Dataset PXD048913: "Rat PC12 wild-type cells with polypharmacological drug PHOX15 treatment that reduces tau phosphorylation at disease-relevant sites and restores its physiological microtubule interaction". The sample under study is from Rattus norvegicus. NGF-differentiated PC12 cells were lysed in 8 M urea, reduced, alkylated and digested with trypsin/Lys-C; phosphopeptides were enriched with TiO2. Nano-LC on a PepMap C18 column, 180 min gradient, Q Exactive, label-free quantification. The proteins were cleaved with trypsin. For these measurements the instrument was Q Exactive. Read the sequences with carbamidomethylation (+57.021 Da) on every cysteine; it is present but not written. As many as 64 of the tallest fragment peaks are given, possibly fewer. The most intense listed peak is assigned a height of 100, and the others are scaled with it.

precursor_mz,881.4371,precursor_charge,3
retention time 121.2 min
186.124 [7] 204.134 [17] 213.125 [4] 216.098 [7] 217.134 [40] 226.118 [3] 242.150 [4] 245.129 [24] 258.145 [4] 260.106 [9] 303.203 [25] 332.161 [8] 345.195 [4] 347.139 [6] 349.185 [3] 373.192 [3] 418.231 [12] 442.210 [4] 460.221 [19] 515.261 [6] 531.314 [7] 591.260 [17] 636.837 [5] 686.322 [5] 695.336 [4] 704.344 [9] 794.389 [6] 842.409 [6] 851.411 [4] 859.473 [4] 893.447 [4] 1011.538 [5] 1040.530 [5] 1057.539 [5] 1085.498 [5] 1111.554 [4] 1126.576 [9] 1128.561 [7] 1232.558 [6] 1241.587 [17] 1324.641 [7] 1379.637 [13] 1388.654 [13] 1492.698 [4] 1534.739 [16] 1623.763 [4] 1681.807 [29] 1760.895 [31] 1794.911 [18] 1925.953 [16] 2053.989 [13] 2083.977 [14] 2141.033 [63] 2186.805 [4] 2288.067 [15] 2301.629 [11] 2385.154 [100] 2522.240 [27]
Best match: TGVPFSQMIFFDDENRNIIDVGK
Estimated confidence: secure, 99%
Cleavages seen: 13 of 22; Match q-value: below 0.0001; Observed mass: 2641.289 Da
Fragment annotation:
186.124  y2-H2O
204.134  y2
216.098  internal SQ
217.134  internal PF-CO
245.129  internal PF
258.145  b3
260.106  internal QM
303.203  y3
332.161  internal PFS
347.139  internal SQM
373.192  internal QMI
418.231  y4
460.221  internal PFSQ
531.314  y5
591.260  internal PFSQM
636.837  y11++
704.344  internal PFSQMI
1011.538  y9-NH3
1534.739  y13
1681.807  y14
1794.911  y15
1925.953  y16
2053.989  y17
2141.033  y18
2288.067  y19
2385.154  y20